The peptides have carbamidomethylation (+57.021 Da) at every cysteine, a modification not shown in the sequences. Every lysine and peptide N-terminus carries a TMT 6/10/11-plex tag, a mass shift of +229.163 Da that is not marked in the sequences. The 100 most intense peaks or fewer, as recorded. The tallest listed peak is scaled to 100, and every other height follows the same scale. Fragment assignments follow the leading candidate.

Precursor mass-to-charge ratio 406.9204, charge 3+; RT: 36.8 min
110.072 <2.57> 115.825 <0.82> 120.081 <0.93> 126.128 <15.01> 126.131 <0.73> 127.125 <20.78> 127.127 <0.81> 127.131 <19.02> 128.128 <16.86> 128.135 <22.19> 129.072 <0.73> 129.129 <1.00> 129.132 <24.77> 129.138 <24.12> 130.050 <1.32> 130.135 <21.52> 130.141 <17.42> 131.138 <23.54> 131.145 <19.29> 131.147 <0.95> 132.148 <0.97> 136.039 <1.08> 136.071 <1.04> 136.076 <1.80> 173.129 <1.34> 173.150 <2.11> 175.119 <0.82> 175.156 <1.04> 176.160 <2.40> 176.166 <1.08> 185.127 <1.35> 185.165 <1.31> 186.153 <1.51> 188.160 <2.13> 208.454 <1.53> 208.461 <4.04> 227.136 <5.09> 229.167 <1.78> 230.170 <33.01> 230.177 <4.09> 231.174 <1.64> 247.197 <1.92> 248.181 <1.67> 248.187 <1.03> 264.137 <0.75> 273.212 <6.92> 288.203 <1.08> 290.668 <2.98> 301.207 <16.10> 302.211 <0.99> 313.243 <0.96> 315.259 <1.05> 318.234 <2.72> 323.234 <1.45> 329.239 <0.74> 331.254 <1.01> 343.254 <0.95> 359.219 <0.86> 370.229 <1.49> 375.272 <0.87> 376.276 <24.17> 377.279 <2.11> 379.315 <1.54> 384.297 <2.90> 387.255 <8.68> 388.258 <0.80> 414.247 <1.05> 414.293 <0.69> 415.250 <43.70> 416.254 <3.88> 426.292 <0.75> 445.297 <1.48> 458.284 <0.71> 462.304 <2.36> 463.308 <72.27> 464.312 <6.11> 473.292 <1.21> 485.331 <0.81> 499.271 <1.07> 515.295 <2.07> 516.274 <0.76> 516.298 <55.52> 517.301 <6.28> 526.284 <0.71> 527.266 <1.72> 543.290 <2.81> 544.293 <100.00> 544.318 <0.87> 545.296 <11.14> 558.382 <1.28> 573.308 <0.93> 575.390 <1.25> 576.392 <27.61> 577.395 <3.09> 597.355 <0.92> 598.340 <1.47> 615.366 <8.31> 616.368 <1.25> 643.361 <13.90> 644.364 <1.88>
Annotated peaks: 376.28 = y1, 463.31 = y2, 576.39 = y3, 301.21 = b1, 415.25 = b2, 544.29 = b3, 643.36 = b4, 445.30 = y2-H2O, 558.38 = y3-H2O, 526.28 = b3-H2O, 527.27 = b3-NH3, 273.21 = a1, 387.26 = a2, 516.30 = a3, 615.37 = a4, 230.17 = cleaved tag, 126.13 = reporter ion, 126.13 = reporter ion, 127.13 = reporter ion, 127.13 = reporter ion, 127.13 = reporter ion, 128.13 = reporter ion, 128.14 = reporter ion, 129.13 = reporter ion, 129.13 = reporter ion, 129.14 = reporter ion, 130.14 = reporter ion, 130.14 = reporter ion, 131.14 = reporter ion, 131.15 = reporter ion, 131.15 = reporter ion, 132.15 = reporter ion iso1, 231.17 = cleaved tag iso1, 302.21 = b1 iso1, 377.28 = y1 iso1, 388.26 = a2 iso1, 416.25 = b2 iso1, 464.31 = y2 iso1, 517.30 = a3 iso1, 545.30 = b3 iso1, 577.40 = y3 iso1, 616.37 = a4 iso1, 644.36 = b4 iso1
Call: ANEVISK - very strong
Modifications: only the fixed ones
Molecular formula: C48[13C]8H97N11[15N]2O16
Mass error: +0.7 ppm
Share of listed intensity explained: 89%
Bond coverage: 6 of 6
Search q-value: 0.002
Protein's organism: Homo sapiens

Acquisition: Organism: Homo sapiens. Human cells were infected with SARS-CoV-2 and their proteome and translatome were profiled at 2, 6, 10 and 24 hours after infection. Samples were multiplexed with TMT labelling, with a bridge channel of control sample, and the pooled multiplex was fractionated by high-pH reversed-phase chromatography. Sample conditions: run type: fraction series; material: cells; fraction: 4. Digestion was done with trypsin. For these measurements the instrument was Q Exactive HF and fragmentation was done by HCD.